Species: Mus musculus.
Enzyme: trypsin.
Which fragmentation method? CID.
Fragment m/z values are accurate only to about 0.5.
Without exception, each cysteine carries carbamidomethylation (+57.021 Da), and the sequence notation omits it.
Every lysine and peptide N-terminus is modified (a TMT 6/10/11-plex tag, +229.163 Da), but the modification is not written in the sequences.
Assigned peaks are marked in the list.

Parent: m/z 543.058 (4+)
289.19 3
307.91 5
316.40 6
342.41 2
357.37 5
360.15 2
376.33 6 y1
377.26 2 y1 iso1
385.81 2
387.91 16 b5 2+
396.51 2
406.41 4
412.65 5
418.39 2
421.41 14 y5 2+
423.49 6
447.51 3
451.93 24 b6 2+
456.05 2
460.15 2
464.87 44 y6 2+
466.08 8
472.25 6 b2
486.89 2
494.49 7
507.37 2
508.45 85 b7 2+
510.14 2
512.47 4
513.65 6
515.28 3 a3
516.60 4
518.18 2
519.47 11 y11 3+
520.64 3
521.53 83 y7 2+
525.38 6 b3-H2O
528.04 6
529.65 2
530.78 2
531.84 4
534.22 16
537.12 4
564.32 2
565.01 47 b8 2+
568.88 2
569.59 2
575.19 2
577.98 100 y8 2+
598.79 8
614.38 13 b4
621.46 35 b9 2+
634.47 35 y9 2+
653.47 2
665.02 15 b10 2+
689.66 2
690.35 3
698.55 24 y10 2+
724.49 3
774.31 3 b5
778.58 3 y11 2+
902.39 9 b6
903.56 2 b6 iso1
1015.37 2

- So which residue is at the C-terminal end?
  The residue is lysine (K).

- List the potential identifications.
  #1 ELAACQLLISQHEAK 99%

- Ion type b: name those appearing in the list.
  b2, b4, b5, b6, b7, b8, b9 and b10.

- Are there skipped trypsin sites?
  It has none.

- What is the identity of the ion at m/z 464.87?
  At m/z 464.87 the ion is y6 2+, which denotes the last 6 residues (SQHEAK), charge 2+.

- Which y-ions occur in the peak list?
  y1, y5, y6, y7, y8, y9, y10 and y11.